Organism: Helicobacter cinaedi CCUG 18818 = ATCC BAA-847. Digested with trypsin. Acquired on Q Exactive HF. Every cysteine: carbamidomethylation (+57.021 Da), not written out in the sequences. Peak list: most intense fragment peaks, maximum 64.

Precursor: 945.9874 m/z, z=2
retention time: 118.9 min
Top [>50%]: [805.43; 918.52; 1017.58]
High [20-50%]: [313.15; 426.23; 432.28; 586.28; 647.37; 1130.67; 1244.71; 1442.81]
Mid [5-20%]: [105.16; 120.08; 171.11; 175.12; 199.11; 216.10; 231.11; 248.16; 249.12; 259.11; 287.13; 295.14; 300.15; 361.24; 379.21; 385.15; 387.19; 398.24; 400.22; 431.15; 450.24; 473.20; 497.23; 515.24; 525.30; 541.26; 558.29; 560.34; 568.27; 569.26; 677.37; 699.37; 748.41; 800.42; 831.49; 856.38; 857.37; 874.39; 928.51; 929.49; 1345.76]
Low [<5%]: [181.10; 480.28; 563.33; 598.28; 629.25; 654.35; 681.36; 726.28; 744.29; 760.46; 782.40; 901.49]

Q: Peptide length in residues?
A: It has 18 residues.

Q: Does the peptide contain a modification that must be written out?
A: No modifications to list.

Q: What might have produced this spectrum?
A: EFGDPTNLVLGANIAGFR (almost certain, 99%)

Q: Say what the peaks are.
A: {"120.08": "Imm-F", "171.11": "int LG", "175.12": "y1", "181.10": "int PT-H2O", "199.11": "int PT", "216.10": "int TN", "249.12": "a2", "259.11": "b2-H2O", "295.14": "int PTN-H2O", "313.15": "int PTN", "379.21": "y3", "426.23": "int PTNL", "431.15": "b4-H2O", "450.24": "y4", "525.30": "int PTNLV", "563.33": "y5", "629.25": "b6-H2O", "677.37": "y6", "744.29": "b7-NH3", "748.41": "y7", "805.43": "y8", "856.38": "b8-H2O", "857.37": "b8-NH3", "874.39": "b8", "901.49": "y9-NH3", "918.52": "y9", "1017.58": "y10", "1130.67": "y11", "1244.71": "y12", "1345.76": "y13", "1442.81": "y14"}

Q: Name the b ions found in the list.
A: b8.

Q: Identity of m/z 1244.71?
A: The peak at m/z 1244.71 is y12: the last 12 residues (NLVLGANIAGFR), charge 1+.